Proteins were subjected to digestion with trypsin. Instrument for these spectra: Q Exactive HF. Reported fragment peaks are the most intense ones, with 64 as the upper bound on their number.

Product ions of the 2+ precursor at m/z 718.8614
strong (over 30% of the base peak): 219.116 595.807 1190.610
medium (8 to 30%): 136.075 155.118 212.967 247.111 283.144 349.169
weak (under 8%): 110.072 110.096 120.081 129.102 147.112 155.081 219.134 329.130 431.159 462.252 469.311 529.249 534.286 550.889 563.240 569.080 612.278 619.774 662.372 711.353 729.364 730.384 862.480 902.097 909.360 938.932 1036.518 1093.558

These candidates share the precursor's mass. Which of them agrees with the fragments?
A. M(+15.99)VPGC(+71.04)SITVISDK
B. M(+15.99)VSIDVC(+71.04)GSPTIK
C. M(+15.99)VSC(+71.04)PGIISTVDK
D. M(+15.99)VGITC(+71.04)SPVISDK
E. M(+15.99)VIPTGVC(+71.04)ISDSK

A, sequence M(+15.99)VPGC(+71.04)SITVISDK.

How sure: 99%
Explained peaks: y(1) +K 147.112; y(3) +SD 349.169; y(4) +I 462.252; y(6) +TV 662.372; y(8) +SI 862.480; y(9) +C(+71.04) 1036.518; y(10) +G 1093.558; y(11) +P 1190.610; y(11)^2 595.807; b(2) +M(+15.99)V 247.111; y(1)-18 129.102; a(2) 219.116; internal-PG 155.081; internal-PGC(+71.04) 329.130